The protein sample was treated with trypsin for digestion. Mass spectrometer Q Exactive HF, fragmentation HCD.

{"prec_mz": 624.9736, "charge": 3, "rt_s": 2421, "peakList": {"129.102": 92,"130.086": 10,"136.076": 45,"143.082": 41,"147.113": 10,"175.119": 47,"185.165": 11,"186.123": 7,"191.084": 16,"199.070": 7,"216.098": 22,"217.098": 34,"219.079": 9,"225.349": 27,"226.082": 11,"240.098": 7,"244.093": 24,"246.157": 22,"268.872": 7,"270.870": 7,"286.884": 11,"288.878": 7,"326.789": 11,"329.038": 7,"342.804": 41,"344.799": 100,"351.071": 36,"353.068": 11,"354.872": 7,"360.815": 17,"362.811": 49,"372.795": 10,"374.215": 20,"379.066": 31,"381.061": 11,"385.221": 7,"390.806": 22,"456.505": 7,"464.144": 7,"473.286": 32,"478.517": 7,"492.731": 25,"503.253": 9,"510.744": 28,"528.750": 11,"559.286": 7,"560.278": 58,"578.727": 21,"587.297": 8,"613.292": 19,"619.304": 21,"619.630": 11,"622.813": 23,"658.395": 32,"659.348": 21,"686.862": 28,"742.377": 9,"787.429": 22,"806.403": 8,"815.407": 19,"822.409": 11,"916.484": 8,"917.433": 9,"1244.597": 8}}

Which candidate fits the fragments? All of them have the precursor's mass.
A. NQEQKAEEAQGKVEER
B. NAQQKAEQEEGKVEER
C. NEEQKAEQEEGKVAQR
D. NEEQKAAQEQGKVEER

It's C: NEEQKAEQEEGKVAQR. Number of matched b and y ions: 2 for A, 1 for B, 10 for C and 6 for D.

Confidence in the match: firm, 99%
Matched peaks:
175.119: y1
216.098: a2
226.082: b2-H2O
244.093: b2
374.215: y3
385.221: y7-H2O^2
473.286: y4
587.297: y10^2
619.304: precursor-NH3^3
622.813: y11^2
658.395: y6
686.862: y12^2
742.377: y13-NH3^2
806.403: y14-H2O^2
815.407: y14^2
916.484: y8